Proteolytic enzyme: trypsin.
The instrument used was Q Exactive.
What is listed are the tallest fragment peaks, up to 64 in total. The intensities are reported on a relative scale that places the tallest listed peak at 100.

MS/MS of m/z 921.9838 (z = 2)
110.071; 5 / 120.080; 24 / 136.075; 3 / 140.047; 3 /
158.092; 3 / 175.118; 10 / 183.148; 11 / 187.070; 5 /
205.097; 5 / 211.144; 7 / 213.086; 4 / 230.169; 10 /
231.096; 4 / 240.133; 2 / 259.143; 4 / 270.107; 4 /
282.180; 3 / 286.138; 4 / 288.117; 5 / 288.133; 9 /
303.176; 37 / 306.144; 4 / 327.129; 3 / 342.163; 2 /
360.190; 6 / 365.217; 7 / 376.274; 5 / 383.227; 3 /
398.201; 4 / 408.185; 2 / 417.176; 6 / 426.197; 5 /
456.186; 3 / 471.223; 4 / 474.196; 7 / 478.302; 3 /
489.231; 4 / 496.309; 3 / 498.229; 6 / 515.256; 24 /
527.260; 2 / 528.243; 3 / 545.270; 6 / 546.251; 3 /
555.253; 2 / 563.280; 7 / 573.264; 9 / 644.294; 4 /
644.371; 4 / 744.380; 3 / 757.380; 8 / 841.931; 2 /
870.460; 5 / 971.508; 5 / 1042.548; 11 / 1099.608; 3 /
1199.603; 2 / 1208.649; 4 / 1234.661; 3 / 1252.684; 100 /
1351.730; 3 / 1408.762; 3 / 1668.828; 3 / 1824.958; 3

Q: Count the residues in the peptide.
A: 18 residues in total.

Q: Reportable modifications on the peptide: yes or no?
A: No modifications to list.

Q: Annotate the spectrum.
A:
m/z 175.118: y1
m/z 303.176: y3
m/z 515.256: y5
m/z 644.294: y6
m/z 757.380: y7
m/z 870.460: y8
m/z 971.508: y9
m/z 1042.548: y10
m/z 1252.684: y12
m/z 1408.762: y14
m/z 205.097: b2
m/z 306.144: b3
m/z 1668.828: b17
m/z 158.092: y1-NH3
m/z 498.229: y5-NH3
m/z 1234.661: y12-H2O
m/z 288.133: b3-H2O
m/z 417.176: b4-H2O
m/z 474.196: b5-H2O
m/z 573.264: b6-H2O
m/z 183.148: internal-PI-CO
m/z 187.070: internal-EG
m/z 211.144: internal-PI
m/z 213.086: internal-PD
m/z 231.096: internal-TE
m/z 270.107: internal-PDG
m/z 282.180: internal-PIA
m/z 286.138: internal-EGV
m/z 288.117: internal-GTE
m/z 383.227: internal-PIAT
m/z 496.309: internal-PIATI
m/z 120.080: immonium F

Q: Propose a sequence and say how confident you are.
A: {"FGTEGVPIATIIEPDGAR": "99%"}

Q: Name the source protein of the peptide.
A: Cation-transporting P-type ATPase N-terminal domain-containing protein (NEMVEDRAFT_v1g166011, A7S3I0), residues 1046 to 1063.

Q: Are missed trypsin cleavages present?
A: It has none.

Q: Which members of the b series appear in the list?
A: b2, b3 and b17.

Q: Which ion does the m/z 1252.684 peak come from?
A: m/z 1252.684 is identified as y12, representing the last 12 residues (PIATIIEPDGAR), charge 1+.